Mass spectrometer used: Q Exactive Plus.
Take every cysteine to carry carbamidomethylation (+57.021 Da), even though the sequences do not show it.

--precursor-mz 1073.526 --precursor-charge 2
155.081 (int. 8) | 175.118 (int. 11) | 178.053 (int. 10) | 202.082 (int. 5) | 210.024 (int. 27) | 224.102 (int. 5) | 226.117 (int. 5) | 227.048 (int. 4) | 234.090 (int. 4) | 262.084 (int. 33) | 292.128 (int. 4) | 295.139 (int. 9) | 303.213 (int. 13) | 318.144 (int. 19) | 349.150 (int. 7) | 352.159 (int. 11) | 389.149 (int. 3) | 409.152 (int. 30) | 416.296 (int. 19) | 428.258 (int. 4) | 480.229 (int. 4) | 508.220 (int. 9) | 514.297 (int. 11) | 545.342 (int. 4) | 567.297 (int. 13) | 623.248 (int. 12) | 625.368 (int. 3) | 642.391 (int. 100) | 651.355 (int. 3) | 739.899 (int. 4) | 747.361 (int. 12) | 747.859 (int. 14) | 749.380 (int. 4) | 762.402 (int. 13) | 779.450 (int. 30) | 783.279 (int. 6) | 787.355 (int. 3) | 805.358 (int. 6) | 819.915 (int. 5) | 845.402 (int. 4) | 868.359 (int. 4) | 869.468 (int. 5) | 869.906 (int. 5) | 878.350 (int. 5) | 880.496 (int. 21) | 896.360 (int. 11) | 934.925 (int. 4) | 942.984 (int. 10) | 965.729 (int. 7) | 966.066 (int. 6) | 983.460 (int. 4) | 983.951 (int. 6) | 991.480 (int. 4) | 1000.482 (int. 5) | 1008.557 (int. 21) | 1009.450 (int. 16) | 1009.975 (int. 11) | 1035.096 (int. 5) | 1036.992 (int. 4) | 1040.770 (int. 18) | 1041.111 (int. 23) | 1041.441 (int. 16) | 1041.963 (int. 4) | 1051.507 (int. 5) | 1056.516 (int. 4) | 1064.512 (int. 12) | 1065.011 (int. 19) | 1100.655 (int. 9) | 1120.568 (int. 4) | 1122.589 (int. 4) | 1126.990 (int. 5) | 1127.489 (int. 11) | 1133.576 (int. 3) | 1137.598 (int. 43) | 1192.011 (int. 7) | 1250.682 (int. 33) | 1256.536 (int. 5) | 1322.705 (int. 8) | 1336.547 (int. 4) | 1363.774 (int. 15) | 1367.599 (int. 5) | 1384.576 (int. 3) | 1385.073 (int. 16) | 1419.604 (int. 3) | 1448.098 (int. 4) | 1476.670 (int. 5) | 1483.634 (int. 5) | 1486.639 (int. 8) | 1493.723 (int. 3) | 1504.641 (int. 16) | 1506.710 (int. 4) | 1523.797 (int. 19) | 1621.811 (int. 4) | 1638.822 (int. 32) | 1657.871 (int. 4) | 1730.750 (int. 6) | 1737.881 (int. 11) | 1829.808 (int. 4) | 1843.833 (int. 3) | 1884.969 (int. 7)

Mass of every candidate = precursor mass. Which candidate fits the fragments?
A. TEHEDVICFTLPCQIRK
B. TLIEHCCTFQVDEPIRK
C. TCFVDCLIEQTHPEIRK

TCFVDCLIEQTHPEIRK, candidate C.

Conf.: 99%
Ions assigned:
234.090  a2
262.084  b2
303.213  y2
389.149  DCL internal
409.152  b3
416.296  y3
480.229  a4
508.220  b4
545.342  y4
623.248  b5
625.368  y5-NH3
642.391  y5
762.402  y12^2+
779.450  y6
783.279  b6
819.915  y13^2+
868.359  a7
878.350  b7-H2O
880.496  y7
896.360  b7
942.984  y15^2+
1000.482  b16^2+
1008.557  y8
1009.450  b8
1064.512  precursor-H2O^2+
1065.011  precursor-NH3^2+
1120.568  y9-NH3
1137.598  y9
1250.682  y10
1363.774  y11
1367.599  b11
1476.670  a12
1486.639  b12-H2O
1504.641  b12
1523.797  y12
1621.811  y13-NH3
1638.822  y13
1730.750  b14
1737.881  y14
1843.833  b15
1884.969  y15